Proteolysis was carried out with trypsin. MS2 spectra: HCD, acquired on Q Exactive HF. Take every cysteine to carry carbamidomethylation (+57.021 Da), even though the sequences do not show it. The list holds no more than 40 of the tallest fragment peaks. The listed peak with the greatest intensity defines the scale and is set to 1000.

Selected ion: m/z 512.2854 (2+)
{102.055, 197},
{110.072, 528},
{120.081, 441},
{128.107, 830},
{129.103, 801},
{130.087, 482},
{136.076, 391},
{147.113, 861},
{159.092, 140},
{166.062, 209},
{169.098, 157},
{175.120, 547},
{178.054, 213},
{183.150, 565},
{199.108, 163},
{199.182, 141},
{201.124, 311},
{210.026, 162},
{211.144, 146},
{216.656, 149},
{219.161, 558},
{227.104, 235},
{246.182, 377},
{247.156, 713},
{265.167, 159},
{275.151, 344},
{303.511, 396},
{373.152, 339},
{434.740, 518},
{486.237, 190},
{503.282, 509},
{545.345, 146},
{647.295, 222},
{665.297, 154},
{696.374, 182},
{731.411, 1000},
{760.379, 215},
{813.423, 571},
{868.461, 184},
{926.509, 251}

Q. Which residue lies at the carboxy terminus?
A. Lysine [K].

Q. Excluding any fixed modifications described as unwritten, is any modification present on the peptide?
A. Yes. Modification(s): acetylation on the N-terminus.

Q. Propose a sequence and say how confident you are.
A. [+42.0106]-IHADWIVK
Chance of being right: 90%

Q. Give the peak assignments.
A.
* 110.072 = imm H
* 128.107 = a1
* 129.103 = y1-H2O
* 130.087 = y1-NH3
* 147.113 = y1
* 159.092 = imm W
* 246.182 = y2
* 265.167 = a2
* 275.151 = b2-H2O
* 373.152 = internal-ADW
* 434.740 = y7++
* 486.237 = internal-ADWI
* 503.282 = parent-H2O++
* 545.345 = y4
* 647.295 = b5-H2O
* 731.411 = y6
* 760.379 = b6-H2O
* 868.461 = y7